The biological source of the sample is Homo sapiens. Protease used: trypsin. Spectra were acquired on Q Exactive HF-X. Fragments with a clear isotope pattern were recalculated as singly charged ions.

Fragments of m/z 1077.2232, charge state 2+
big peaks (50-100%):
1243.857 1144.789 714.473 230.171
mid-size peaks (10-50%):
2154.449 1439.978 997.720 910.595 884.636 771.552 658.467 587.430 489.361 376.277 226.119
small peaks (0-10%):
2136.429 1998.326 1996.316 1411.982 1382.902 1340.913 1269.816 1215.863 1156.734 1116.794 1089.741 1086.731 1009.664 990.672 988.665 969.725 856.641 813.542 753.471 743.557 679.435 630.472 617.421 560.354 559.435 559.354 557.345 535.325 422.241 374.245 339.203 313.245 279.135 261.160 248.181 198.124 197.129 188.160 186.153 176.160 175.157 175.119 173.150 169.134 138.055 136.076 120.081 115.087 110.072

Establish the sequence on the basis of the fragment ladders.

The precursor is at m/z 1077.2232, its charge is 2+, and its neutral mass is 2152.432 Da.

Take water plus a proton (19.018) as the start and read the y series from the C-terminus:
y1 376.277: +357.259 = K(+229.16)
y2 489.361: +113.084 = L/I
y3 617.421: +128.060 = Q
y4 714.473: +97.052 = P
y5 813.542: +99.069 = V
y6 910.595: +97.053 = P
y7 1009.664: +99.069 = V
y8 1156.734: +147.070 = F
y9 1269.816: +113.082 = L/I
y10 1382.902: +113.086 = L/I
What remains between the final y ion and the whole peptide (MH+)? 770.54 = unidentified residues

With a proton (1.007) as the starting point, the b ladder from the N-terminus reads:
b1 587.430: +586.423 = K(+229.16) with the terminal +229.16
b2 658.467: +71.037 = A
b3 771.552: +113.085 = L/I
b4 884.636: +113.084 = L/I
b5 997.720: +113.084 = L/I
b6 1144.789: +147.069 = F
b7 1243.857: +99.068 = V
b8 1340.913: +97.056 = P
b9 1439.978: +99.065 = V

The matching peptide is [+229.1629]-K[+229.1629]AIIIFVPVPQLK[+229.1629]; 2152.432 Da is its calculated mass. Telling L from I takes more than these masses.

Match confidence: almost certain, 99%
Fragment ions: 376.277 y1 +K[+229.1629]; 489.361 y2 +L; 617.421 y3 +Q; 714.473 y4 +P; 813.542 y5 +V; 910.595 y6 +P; 1009.664 y7 +V; 1156.734 y8 +F; 1269.816 y9 +I; 1382.902 y10 +I; 587.430 b1 +[+229.1629]-K[+229.1629]; 658.467 b2 +A; 771.552 b3 +I; 884.636 b4 +I; 997.720 b5 +I; 1144.789 b6 +F; 1243.857 b7 +V; 1340.913 b8 +P; 1439.978 b9 +V; 559.435 a1; 630.472 a2; 743.557 a3; 856.641 a4; 969.725 a5; 1116.794 a6; 1215.863 a7; 1411.982 a9; 169.134 VP-CO internal; 197.129 VP internal; 198.124 PQ-CO internal; 226.119 PQ internal; 261.160 IF internal; 339.203 PQL internal; 374.245 IIF internal; 422.241 PVPQ internal; 535.325 PVPQL internal; 120.081 F immonium; 230.171 whole tag